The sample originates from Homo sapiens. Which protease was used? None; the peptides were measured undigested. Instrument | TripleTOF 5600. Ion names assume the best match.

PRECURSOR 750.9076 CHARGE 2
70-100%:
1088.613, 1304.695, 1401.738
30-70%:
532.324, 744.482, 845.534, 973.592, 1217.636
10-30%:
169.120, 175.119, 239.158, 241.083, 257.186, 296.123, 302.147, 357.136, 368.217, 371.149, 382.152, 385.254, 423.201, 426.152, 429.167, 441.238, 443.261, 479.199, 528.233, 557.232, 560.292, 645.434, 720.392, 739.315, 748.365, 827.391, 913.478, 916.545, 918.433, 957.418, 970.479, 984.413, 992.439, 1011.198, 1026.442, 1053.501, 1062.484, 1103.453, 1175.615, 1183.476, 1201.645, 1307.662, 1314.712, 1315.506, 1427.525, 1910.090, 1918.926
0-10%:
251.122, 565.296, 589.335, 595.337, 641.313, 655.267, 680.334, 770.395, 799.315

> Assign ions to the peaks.
y(12) = 1304.70 | y(10) = 1088.61 | y(13) = 1401.74 | y(9) = 973.59 | y(7) = 845.53 | y(4) = 532.32 | y(6) = 744.48 | y(11) = 1217.64 | y(3) = 385.25 | b(8)-H2O = 739.32 | b(5) = 528.23 | y(1) = 175.12 | y(8) = 916.55

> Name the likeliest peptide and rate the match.
VPSEDGATVLFPIR (confidence 99%)

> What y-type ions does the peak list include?
y1, y3, y4, y6, y7, y8, y9, y10, y11, y12 and y13.